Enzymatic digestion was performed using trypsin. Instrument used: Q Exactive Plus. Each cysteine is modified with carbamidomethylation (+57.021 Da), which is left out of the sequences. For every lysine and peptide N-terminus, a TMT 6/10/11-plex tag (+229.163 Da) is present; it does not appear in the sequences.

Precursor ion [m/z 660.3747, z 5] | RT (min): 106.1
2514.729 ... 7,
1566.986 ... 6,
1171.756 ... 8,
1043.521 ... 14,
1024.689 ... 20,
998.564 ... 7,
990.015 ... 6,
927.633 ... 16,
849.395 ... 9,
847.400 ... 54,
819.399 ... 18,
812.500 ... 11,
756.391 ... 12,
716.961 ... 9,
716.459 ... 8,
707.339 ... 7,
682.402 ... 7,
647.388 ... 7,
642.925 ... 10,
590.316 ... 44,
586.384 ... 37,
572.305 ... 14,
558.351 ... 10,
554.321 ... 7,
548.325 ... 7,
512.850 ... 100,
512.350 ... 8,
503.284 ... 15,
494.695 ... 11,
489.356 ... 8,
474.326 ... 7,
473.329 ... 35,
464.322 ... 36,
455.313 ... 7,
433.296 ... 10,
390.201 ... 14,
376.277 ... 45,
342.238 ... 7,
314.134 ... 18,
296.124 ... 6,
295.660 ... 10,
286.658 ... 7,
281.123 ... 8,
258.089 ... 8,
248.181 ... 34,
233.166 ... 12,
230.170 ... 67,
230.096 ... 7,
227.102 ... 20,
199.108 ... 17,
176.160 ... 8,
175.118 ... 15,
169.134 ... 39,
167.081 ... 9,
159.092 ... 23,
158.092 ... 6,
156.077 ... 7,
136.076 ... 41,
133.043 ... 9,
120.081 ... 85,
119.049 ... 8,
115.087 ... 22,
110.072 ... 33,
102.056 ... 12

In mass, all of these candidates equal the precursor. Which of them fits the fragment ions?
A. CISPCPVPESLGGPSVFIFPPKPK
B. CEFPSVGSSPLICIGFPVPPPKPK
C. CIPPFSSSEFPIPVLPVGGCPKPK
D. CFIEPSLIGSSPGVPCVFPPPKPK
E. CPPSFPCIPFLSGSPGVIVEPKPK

(A)

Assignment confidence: 0.99
Peak identities: E immonium at 102.056 | F immonium at 120.081 | C(cam) immonium at 133.043 | int(PE-CO) at 199.108 | int(PE) at 227.102 | int(PC-CO) at 230.096 | whole tag at 230.170 | int(PC) at 258.089 | int(PES-H2O) at 296.124 | int(PES) at 314.134 | y(5)+++ at 342.238 | y(1) at 376.277 | b(1) at 390.201 | y(4)++ at 464.322 | y(2) at 473.329 | b(2) at 503.284 | y(5)++ at 512.850 | b(3)-H2O at 572.305 | y(6)++ at 586.384 | b(3) at 590.316 | y(7)++ at 642.925 | y(8)++ at 716.459 | y(8)++ isotope at 716.961 | a(5) at 819.399 | b(5) at 847.400 | y(4) at 927.633 | y(5) at 1024.689 | b(7) at 1043.521 | y(6) at 1171.756